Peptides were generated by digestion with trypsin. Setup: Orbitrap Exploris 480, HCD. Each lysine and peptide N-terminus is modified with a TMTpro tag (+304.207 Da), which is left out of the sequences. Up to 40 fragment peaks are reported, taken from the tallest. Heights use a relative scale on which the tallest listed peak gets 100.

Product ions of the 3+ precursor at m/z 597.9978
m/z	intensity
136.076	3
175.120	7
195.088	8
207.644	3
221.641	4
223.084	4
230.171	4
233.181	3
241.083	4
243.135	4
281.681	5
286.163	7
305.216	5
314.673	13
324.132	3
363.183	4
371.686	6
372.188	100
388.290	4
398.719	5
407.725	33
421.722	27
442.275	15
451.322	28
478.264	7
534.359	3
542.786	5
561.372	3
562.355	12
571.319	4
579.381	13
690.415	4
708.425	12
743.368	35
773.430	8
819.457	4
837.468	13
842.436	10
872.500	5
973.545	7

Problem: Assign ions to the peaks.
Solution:
| m/z | ion |
|---|---|
| 451.32 | y1+ +K |
| 579.38 | y2+ +Q |
| 708.43 | y3+ +E |
| 837.47 | y4+ +E |
| 442.28 | b1+ +H |
| 221.64 | b1++ |
| 571.32 | b2+ +E |
| 286.16 | b2++ |
| 314.67 | b3++ +G |
| 743.37 | b4+ +D |
| 372.19 | b4++ |
| 842.44 | b5+ +V |
| 421.72 | b5++ |
| 478.26 | b6++ +L |
| 542.79 | b7++ +E |
| 561.37 | y2-H2O+ |
| 562.36 | y2-NH3+ |
| 281.68 | y2-NH3++ |
| 690.42 | y3-H2O+ |
| 819.46 | y4-H2O+ |
| 363.18 | b4-H2O++ |
| 243.14 | LE internal |
| 305.22 | cleaved tag |

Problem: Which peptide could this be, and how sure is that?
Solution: HEGDVLEEQK (confidence 99%)

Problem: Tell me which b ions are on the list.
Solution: b1, b2, b3, b4, b5, b6 and b7.

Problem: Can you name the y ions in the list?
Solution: y1, y2, y3 and y4.

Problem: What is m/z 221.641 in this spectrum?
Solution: m/z 221.641 represents b1++, namely the first residue (H), charge 2+.